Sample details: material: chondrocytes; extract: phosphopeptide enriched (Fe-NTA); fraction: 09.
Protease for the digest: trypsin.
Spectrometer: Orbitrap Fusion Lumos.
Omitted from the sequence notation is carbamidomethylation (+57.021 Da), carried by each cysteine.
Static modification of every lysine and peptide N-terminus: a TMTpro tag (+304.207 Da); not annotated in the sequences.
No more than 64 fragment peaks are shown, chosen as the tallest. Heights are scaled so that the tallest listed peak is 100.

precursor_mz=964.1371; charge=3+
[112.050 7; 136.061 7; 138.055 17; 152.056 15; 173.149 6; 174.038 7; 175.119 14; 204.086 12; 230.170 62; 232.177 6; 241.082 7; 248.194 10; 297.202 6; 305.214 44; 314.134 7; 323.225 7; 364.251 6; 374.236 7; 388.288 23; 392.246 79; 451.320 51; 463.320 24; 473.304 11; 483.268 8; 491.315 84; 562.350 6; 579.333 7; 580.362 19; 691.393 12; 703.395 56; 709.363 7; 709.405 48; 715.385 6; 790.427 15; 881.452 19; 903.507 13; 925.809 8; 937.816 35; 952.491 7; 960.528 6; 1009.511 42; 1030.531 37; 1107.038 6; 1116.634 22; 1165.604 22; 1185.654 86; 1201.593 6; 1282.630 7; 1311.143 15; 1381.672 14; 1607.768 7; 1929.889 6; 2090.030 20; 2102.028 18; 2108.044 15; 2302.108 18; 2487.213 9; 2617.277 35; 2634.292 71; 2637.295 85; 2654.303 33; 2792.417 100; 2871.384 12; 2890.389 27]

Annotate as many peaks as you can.
* 451.320 = y1
* 580.362 = y2
* 709.405 = y3
* 881.452 = y5
* 952.491 = y6
* 1009.511 = y7
* 1165.604 = y9
* 1381.672 = y11
* 1607.768 = y13
* 392.246 = b1
* 491.315 = b2
* 703.395 = b4
* 790.427 = b5
* 903.507 = b6
* 960.528 = b7
* 1116.634 = b8
* 562.350 = y2-H2O
* 691.393 = y3-H2O
* 2090.030 = y18-H3PO4
* 2302.108 = y20-H3PO4
* 473.304 = b2-H2O
* 1185.654 = b9-H3PO4
* 1107.038 = b20-H3PO4 2+
* 364.251 = a1
* 463.320 = a2
* 2890.389 = precursor
* 314.134 = internal PES
* 305.214 = cleaved tag

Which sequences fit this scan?
SVPDSIGRS(+79.97)PESEGVGAGDEEK (0.95)

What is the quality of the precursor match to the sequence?
The error is +0.2 ppm, given a calculated m/z of 964.1370.

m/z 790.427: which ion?
m/z 790.427: b5, the first 5 residues (SVPDS), charge 1+.

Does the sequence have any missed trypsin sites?
Missed cleavage count: 1; located after R8.